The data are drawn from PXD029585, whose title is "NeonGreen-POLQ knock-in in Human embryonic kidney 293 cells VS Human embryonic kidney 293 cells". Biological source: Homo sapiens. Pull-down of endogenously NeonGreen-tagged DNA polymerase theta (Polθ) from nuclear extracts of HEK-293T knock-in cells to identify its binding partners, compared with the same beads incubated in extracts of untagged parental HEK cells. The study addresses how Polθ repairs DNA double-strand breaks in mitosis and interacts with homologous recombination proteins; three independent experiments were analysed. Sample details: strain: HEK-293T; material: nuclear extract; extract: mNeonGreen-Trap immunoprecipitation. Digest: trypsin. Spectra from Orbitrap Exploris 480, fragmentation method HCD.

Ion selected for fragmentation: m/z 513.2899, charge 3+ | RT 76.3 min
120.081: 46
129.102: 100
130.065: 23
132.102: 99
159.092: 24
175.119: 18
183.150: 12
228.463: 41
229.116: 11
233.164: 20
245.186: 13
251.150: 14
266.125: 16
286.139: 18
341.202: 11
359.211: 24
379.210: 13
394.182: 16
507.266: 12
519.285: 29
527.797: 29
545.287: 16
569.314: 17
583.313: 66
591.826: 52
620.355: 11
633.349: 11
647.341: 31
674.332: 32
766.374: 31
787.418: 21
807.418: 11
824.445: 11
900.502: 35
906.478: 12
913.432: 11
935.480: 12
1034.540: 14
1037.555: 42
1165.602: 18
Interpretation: KMVWEILHQQLL - 99%
Modified residues: none; Theoretical neutral mass: 1536.8487 Da; Backbone bonds with an ion: 9 of 11; Protein: Sentrin-specific protease 2 (SENP2, Q9HC62); Residues: 578-589; Species: Homo sapiens; Neutral mass: 1536.848 Da
Identified fragments: y1 at 132.102; y2 at 245.186; b3 at 359.211; b4 at 545.287; b5 at 674.332; b6 at 787.418; b7 at 900.502; b8 at 1037.555; b8^2 at 519.285; b9^2 at 583.313; b10^2 at 647.341; b3-H2O at 341.202; int LH at 251.150; int HQ at 266.125; int LHQ at 379.210; int HQQ at 394.182; int LHQQ at 507.266; imm. W at 159.092